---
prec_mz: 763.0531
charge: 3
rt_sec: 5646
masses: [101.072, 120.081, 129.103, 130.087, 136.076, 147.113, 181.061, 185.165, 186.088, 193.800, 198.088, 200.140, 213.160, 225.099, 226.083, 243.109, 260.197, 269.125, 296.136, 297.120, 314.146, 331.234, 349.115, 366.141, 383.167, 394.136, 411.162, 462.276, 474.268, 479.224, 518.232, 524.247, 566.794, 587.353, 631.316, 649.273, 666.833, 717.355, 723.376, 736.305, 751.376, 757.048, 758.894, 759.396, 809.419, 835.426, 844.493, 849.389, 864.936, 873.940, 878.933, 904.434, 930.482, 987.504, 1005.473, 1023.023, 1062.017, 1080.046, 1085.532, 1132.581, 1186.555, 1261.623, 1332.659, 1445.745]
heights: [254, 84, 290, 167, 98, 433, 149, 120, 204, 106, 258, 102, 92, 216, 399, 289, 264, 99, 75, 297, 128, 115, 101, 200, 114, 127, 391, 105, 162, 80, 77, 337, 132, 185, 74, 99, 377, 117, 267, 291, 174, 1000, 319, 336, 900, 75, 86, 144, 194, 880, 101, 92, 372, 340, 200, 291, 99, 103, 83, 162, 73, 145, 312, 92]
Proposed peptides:
* QNANLQ(deam)TAIAEAEQRGEMALK (0.99)
Modifications: deamidation on Q6
Elemental formula: C94H159N29O35S
Calculated mass: 2286.1274 Da
Precursor error: +4.4 ppm
Organism: Homo sapiens
What each peak is:
147.113  y1
260.197  y2
331.234  y3
462.276  y4
1132.581  y10
566.794  y10(2+)
1261.623  y11
631.316  y11(2+)
1332.659  y12
666.833  y12(2+)
1445.745  y13
723.376  y13(2+)
758.894  y14(2+)
809.419  y15(2+)
873.940  y16(2+)
930.482  y17(2+)
987.504  y18(2+)
1023.023  y19(2+)
1080.046  y20(2+)
243.109  b2
314.146  b3
129.103  y1-H2O
130.087  y1-NH3
864.936  y16-H2O(2+)
225.099  b2-H2O
226.083  b2-NH3
296.136  b3-H2O
297.120  b3-NH3
411.162  b4-NH3
524.247  b5-NH3
904.434  b17-H2O(2+)
1005.473  b19-H2O(2+)
1062.017  b20-H2O(2+)
101.072  a1
757.048  p-H2O(3+)
186.088  NA internal
759.396  y14(2+) 13C

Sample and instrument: Derived from Homo sapiens. The sample was digested using trypsin. For these spectra the fragmentation method was HCD.